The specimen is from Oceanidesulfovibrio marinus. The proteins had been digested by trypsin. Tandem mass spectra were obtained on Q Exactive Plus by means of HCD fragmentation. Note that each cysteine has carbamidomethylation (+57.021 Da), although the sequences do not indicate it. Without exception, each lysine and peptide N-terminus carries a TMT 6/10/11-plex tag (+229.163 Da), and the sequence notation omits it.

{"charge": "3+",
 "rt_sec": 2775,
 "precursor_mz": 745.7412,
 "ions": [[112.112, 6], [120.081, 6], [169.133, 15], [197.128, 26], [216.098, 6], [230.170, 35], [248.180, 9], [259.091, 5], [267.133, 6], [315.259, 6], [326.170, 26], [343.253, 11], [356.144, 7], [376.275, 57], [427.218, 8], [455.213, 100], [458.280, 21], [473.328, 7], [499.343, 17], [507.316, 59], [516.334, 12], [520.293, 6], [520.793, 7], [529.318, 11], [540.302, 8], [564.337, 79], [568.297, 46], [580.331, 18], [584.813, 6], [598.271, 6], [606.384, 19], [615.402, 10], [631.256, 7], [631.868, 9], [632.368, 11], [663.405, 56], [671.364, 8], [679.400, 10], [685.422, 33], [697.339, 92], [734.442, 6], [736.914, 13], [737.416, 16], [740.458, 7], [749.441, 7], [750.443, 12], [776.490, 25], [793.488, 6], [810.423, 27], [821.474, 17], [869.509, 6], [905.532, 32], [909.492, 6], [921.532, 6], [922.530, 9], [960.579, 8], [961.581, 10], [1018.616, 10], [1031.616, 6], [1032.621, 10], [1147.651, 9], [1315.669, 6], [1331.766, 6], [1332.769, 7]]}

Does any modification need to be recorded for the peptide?
No, nothing to report.

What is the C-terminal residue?
Lysine (K)

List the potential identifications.
AVVWPSSTEEVSQVMK [high]

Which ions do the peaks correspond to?
whole tag	230.170
y1	376.275
b3	499.343
y2	507.316
y3	606.384
b4	685.422
y4	734.442
y5	821.474
b6	869.509
b10	1315.669

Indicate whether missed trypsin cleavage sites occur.
No missed cleavages.

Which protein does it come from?
D-lactate dehydrogenase (cytochrome) (DQK91_07970, A0A6P1ZIW2), residues 57 to 72.